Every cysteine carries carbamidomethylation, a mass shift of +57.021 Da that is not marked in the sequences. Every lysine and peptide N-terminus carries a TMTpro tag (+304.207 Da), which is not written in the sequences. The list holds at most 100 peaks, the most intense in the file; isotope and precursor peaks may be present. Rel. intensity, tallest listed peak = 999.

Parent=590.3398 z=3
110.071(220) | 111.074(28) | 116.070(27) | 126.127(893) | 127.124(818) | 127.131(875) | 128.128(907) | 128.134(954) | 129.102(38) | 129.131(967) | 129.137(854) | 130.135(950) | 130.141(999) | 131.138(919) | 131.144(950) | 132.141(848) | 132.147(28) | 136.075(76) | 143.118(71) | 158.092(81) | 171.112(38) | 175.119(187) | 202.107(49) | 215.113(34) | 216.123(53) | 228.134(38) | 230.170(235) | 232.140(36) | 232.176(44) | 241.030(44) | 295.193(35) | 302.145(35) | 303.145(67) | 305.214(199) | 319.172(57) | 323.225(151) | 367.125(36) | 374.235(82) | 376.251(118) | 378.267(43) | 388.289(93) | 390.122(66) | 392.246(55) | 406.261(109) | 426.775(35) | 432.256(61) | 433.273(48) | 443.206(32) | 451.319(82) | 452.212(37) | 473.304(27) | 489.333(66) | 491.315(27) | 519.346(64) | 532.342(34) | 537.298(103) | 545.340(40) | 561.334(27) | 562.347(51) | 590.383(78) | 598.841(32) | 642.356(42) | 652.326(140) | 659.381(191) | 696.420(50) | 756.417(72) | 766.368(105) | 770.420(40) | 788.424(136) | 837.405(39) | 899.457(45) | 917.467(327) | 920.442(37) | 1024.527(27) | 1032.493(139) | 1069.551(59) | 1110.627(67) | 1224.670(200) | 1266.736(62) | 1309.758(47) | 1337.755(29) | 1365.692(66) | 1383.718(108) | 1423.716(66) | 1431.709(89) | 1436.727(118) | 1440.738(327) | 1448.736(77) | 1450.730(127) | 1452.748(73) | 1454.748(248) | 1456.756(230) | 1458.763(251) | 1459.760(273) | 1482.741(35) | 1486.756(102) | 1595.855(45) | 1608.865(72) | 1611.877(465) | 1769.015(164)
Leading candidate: KDEENILSGR
Probability correct: 99%
Molecular formula: C63[13C]14H131N17[15N]4O25
Mass error: -0.0 ppm
Share of listed intensity explained: 68%
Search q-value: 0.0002
Organism: Mus musculus
Precursor neutral mass: 1767.998 Da
Residues whose order the peaks leave open: none
Fragment matches: 126.127 = reporter | 127.124 = reporter | 127.131 = reporter | 128.128 = reporter | 128.134 = reporter | 129.131 = reporter | 129.137 = reporter | 130.135 = reporter | 130.141 = reporter | 131.138 = reporter | 131.144 = reporter | 132.141 = reporter | 132.147 = reporter | 158.092 = y1-NH3+ | 175.119 = y1+ | 215.113 = y2-NH3+ | 232.140 = y2+ | 302.145 = y3-NH3+ | 305.214 = cleaved tag | 319.172 = y3+ | 426.775 = b2++ | 432.256 = y4+ | 545.340 = y5+ | 642.356 = y6-NH3+ | 659.381 = y6+ | 770.420 = y7-H2O+ | 788.424 = y7+ | 899.457 = y8-H2O+ | 917.467 = y8+ | 1032.493 = y9+ | 1110.627 = b4+ | 1224.670 = b5+ | 1309.758 = a6+ | 1337.755 = b6+

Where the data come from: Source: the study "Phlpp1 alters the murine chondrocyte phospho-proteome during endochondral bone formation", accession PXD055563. Taxonomy: Mus musculus. Experimental condition: material: chondrocytes; extract: total protein (unenriched); fraction: 01. The sample was digested using trypsin. Data acquired on Orbitrap Fusion Lumos.